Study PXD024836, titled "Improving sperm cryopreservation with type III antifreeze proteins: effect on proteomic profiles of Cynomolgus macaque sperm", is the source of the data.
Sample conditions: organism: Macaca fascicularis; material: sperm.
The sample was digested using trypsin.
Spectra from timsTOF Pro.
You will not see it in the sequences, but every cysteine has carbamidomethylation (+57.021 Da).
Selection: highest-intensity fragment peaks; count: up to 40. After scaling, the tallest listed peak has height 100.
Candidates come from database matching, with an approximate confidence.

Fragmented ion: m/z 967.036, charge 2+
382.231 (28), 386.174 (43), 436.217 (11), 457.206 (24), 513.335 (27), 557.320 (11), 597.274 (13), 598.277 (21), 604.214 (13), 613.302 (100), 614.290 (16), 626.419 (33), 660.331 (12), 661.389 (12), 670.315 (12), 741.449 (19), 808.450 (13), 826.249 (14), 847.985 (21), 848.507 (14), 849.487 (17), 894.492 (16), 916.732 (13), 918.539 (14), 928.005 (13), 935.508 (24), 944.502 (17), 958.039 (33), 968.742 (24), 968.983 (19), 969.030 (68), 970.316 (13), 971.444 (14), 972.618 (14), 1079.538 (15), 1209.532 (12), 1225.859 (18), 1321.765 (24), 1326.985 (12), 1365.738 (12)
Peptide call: THFAGVGPAQLLDLPLGVK
Estimated probability: 90%
Calculated mass: 1932.0833 Da; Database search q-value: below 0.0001
Assigned peaks: y(5) at 513.335 | y(6) +L at 626.419 | y(7) +D at 741.449 | y(17)++ at 847.985 | b(3) +THF at 386.174 | b(6) +AGV at 613.302 | b(7) +G at 670.315 | b(11) at 1079.538 | parent-H2O++ at 958.039